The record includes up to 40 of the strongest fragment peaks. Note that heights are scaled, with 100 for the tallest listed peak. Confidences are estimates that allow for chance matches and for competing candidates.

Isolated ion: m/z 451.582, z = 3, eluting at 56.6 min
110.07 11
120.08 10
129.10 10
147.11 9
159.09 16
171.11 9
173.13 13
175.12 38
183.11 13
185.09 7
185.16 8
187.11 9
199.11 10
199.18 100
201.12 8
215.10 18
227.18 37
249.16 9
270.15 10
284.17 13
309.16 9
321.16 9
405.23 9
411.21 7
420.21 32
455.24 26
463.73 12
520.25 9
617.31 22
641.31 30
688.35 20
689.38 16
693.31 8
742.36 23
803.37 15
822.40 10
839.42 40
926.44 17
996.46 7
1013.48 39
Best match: ILISSPTWGNHK
Probability: 99%
Chemical formula: C62H97N17O17 | Cleavages seen: 9 of 11 | Observed mass: 1351.724 Da | Order not fixed by the main ion series: G9-N10
Assignments: 147.11 -> y1 +K, 284.17 -> y2 +H, 455.24 -> y4 +GN, 641.31 -> y5 +W, 321.16 -> y5^2+, 742.36 -> y6 +T, 839.42 -> y7 +P, 420.21 -> y7^2+, 926.44 -> y8 +S, 463.73 -> y8^2+, 1013.48 -> y9 +S, 227.18 -> b2 +IL, 129.10 -> y1-H2O, 411.21 -> y7-H2O^2+, 996.46 -> y9-NH3, 199.18 -> a2, 171.11 -> int PT-CO, 173.13 -> int IS-CO, 183.11 -> int IS-H2O, 185.09 -> int SP, 199.11 -> int PT, 201.12 -> int IS, 693.31 -> int PTWGNH, 110.07 -> immonium H, 159.09 -> immonium W

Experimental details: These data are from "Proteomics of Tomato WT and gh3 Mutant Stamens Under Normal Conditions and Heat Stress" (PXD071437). The biological source of the sample is Solanum lycopersicum. Sample conditions: strain: Micro-Tom; material: stamens from 10 mm floral buds. The proteins were cleaved with trypsin. Spectrometer: Q Exactive.